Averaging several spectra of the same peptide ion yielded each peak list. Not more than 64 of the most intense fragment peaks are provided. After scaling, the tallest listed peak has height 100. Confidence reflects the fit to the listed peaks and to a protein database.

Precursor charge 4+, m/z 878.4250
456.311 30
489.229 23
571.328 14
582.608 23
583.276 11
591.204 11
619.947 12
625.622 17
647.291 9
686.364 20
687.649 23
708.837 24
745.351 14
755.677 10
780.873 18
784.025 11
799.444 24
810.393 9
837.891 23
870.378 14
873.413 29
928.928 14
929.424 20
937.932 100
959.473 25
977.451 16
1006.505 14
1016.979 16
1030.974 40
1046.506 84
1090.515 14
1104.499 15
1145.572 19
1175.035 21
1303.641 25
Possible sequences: {"HGIC(+57.02)VTAHTPLGGSTANAEWFGTVSC(+57.02)LDDPVIK": "99%"}
Modifications: carbamidomethylation on C4 and carbamidomethylation on C26; Theoretical neutral mass: 3509.6708 Da; Bond coverage: 15 of 32; Residues whose order the peaks leave open: H1-T9, P10-T15, P30-K33
Fragment matches: y4 456.31; b9^2 489.23; b18^3 582.61; b19^3 625.62; y6 686.36; b20^3 687.65; b15^2 745.35; b22^3 755.68; b16^2 780.87; y7 799.44; b17^2 837.89; b18^2 873.41; b19-18^2 928.93; b19-17^2 929.42; b19^2 937.93; y8 959.47; b9 977.45; b20^2 1030.97; y9 1046.51; b21^2 1104.50; y10 1145.57; b23-17^2 1175.04; y12 1303.64

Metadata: The sample material stems from Zea mays. MS/MS fragmentation: CID.